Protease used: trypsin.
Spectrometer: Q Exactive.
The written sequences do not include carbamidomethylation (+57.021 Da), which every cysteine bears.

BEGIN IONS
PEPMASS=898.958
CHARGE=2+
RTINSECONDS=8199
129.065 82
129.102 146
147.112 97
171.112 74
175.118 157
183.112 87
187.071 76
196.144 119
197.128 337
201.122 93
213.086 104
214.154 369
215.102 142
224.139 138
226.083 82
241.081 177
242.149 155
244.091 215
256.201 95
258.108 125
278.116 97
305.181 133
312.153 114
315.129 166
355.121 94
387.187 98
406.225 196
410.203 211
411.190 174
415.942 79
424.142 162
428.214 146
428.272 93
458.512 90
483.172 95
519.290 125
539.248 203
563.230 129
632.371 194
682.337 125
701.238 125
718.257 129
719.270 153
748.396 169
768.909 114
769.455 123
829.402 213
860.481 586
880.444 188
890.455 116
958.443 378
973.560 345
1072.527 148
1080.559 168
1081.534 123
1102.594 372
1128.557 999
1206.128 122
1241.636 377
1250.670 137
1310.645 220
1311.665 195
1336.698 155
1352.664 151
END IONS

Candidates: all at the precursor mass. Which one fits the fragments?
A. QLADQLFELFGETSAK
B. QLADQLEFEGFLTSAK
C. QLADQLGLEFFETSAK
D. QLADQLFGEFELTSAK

QLADQLGLEFFETSAK (C). b and y ions with a match: 7 for A, 7 for B, 10 for C and 7 for D.

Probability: 99%
Assignments: 1128.557 y10 | 958.443 y8 | 1241.636 y11 | 214.154 a2 | 829.402 y7 | 410.203 b4-H2O | 539.248 b5-NH3 | 406.225 y4 | 411.190 b4-NH3 | 315.129 internal-ADQ | 242.149 b2 | 1352.664 y12-NH3 | 428.214 b4 | 129.102 y1-H2O | 224.139 b2-H2O | 305.181 y3 | 682.337 y6 | 147.112 y1 | 201.122 y2-NH3